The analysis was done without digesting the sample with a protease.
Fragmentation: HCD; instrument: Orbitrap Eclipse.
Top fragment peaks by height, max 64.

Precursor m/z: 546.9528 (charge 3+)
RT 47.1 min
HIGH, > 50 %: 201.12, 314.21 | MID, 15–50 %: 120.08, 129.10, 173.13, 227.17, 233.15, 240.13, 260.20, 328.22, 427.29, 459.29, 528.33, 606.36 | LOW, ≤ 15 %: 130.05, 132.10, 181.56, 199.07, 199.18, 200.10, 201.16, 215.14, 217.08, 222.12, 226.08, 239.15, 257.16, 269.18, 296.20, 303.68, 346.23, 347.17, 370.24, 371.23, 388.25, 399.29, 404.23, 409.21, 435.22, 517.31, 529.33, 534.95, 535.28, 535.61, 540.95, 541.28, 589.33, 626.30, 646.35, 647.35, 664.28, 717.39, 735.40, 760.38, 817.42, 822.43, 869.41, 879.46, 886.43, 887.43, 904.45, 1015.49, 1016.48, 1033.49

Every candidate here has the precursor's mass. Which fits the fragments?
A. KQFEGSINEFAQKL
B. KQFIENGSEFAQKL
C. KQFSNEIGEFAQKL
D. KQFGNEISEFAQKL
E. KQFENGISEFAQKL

Selected: B, KQFIENGSEFAQKL.

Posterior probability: 0.99
Peak identities:
- 120.08: b2-H2O++
- 132.10: y1
- 239.15: b2-H2O
- 240.13: b2-NH3
- 257.16: b2
- 260.20: y2
- 303.68: y5++
- 347.17: internal FAQ
- 370.24: y3-H2O
- 371.23: y3-NH3
- 388.25: y3
- 404.23: b3
- 409.21: b7++
- 459.29: y4
- 517.31: b4
- 540.95: p-H2O+++
- 541.28: p-NH3+++
- 589.33: y5-NH3
- 606.36: y5
- 626.30: b11++
- 646.35: b5
- 717.39: y6-H2O
- 735.40: y6
- 817.42: b7
- 822.43: y7
- 879.46: y8
- 886.43: b8-H2O
- 887.43: b8-NH3
- 904.45: b8
- 1015.49: b9-H2O
- 1033.49: b9